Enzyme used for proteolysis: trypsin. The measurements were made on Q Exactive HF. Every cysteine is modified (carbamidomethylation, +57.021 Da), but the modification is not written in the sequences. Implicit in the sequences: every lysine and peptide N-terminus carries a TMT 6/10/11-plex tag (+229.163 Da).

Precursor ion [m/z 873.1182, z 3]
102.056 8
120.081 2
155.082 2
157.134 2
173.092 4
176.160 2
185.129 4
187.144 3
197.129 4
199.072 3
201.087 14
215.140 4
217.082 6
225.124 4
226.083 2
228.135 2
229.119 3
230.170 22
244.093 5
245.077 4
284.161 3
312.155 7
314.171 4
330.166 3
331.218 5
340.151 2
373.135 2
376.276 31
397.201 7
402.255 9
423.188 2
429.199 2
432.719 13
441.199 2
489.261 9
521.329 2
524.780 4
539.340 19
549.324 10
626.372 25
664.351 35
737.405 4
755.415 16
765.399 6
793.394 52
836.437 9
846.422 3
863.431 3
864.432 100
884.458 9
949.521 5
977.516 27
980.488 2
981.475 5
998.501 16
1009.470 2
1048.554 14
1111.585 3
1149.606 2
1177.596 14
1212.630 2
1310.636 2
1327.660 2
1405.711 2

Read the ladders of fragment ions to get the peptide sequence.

The precursor sits at m/z 873.1182 with charge 3+, so the neutral mass is 2616.333 Da.

y series, C-terminal end first, starting from the mass of water plus a proton (19.018):
y1 376.276: +357.258 = K(+229.16)
y2 539.340: +163.064 = Y
y3 626.372: +87.032 = S
y4 755.415: +129.043 = E
y5 884.458: +129.043 = E
y6 998.501: +114.043 = N
y7 1111.585: +113.084 = L/I
y8 1212.630: +101.045 = T
y9 1327.660: +115.030 = D
Beyond the last y ion, up to the whole peptide (MH+): 1289.68 = residues left unassigned

Series: b; read from: N-terminus; start: a proton (1.007):
b1 331.218: +330.211 = T with the terminal +229.16
b2 402.255: +71.037 = A
b3 549.324: +147.069 = F
b4 664.351: +115.027 = D
b5 793.394: +129.043 = E
b6 864.432: +71.038 = A
b7 977.516: +113.084 = L/I
b8 1048.554: +71.038 = A
b9 1177.596: +129.042 = E
b11 1405.711: +228.115 = a gap (could be D + L/I, or E + V, in either order)

Across the two ladders, b 1177.596 to the complement of y 1327.660: 113.09 = L/I

TAFDEAIAELDTLNEESYK, calculated mass 2616.321 Da, is the peptide that was matched. The steps do not tell L from I, so the letters chosen there are not shown by the ladders.

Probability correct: 0.99
Peaks accounted for: 376.276 y1; 539.340 y2; 626.372 y3; 755.415 y4; 884.458 y5; 998.501 y6; 1111.585 y7; 1212.630 y8; 1327.660 y9; 331.218 b1; 402.255 b2; 549.324 b3; 664.351 b4; 793.394 b5; 864.432 b6; 977.516 b7; 1048.554 b8; 1177.596 b9; 1405.711 b11; 737.405 y4-18; 980.488 y6-18; 981.475 y6-17; 1310.636 y9-17; 846.422 b6-18; 521.329 a3; 765.399 a5; 836.437 a6; 949.521 a7; 1149.606 a9; 157.134 int(AI-28); 173.092 int(EA-28); 185.129 int(AI); 187.144 int(TL-28); 197.129 int(TL-18); 199.072 int(DT-18); 201.087 int(EA); 215.140 int(TL); 217.082 int(DT); 226.083 int(NE-18); 228.135 int(LN); 229.119 int(LD); 244.093 int(NE); 245.077 int(DE); 312.155 int(LDT-18); 314.171 int(EAI); 330.166 int(LDT); 373.135 int(NEE); 429.199 int(DEAI); 102.056 Imm-E; 120.081 Imm-F; 230.170 whole tag